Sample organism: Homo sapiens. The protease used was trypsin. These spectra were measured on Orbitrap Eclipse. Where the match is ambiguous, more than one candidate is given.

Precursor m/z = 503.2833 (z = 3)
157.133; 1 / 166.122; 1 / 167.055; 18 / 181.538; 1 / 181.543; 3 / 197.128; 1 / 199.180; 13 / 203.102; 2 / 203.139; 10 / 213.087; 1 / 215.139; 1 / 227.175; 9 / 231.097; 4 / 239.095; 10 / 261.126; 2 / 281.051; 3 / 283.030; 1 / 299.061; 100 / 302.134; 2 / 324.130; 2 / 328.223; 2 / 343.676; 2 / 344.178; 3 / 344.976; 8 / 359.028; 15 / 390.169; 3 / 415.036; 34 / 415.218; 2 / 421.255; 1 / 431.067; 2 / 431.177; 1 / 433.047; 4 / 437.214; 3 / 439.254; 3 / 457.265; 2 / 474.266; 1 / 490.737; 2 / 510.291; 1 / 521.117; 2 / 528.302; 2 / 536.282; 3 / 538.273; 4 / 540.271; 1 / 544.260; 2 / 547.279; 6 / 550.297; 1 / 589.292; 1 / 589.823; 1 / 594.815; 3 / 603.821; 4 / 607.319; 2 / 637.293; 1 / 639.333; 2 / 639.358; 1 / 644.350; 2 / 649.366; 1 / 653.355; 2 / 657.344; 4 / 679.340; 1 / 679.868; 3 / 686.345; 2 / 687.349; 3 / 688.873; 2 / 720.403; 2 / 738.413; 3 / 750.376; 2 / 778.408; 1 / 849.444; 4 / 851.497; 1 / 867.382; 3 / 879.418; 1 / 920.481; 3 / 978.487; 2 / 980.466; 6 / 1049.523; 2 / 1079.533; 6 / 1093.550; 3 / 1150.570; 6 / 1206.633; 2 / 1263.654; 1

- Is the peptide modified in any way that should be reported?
  No modifications to list.

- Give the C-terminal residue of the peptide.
  The residue is leucine or isoleucine (L/I).

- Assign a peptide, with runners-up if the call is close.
    ILTEAEIDAHLVAL, very high, 99%

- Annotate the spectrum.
  a2 199.180 | y2 203.139 | b2 227.175 | b10^2 547.279 | b11^2 603.821 | b10-H2O^2 538.273 | b6 657.344 | y7 738.413 | internal-LTE 344.178 | b13-H2O^2 679.868 | internal-IDAH 437.214 | b11-H2O^2 594.815 | b4-H2O 439.254 | b10 1093.550 | b3 328.223 | b12-H2O^2 644.350 | b11 1206.633 | y7-H2O 720.403 | b12^2 653.355 | b13^2 688.873 | internal-TEA 302.134 | internal-LTEA 415.218 | b5 528.302 | internal-DAH 324.130 | b6-H2O 639.333 | b4 457.265 | b5-H2O 510.291 | internal-TEAE 431.177 | internal-AHLV 421.255 | y8 851.497 | y12-H2O 1263.654